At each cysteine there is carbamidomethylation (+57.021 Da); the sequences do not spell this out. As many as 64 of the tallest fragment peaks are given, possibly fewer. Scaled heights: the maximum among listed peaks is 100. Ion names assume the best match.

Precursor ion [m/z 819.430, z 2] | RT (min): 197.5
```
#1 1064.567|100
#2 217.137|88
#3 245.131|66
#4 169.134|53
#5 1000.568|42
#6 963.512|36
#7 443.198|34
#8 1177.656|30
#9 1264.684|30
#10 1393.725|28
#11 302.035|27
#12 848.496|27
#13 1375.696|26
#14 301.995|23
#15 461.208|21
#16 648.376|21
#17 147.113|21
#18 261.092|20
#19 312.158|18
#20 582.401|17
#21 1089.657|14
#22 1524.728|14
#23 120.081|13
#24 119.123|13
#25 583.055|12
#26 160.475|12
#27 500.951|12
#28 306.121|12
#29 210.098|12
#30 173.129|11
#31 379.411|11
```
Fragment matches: 147.113 y1 | 217.137 a2 | 245.131 b2 | 261.092 ME internal | 443.198 b4-H2O | 461.208 b4 | 648.376 y5 | 848.496 y7 | 963.512 y8 | 1000.568 y9-CH4SO | 1064.567 y9 | 1177.656 y10 | 1264.684 y11 | 1393.725 y12
Shortlist: {"LMESITDSLQM[Oxidation]LIK": 0.99}
Mods: oxidation on M11 | Formula: C70H124N16O24S2 | Intensity explained: 65% | Bond coverage: 8 of 13 | Protein: Synaptopodin-2 (SYNPO2, Q9UMS6) | Neutral mass: 1636.845 Da | Order taken from the database: L1-M2, S8-L9, Q10-I13

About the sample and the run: Organism of origin: Homo sapiens. For digestion, trypsin was used. Frag. method: HCD.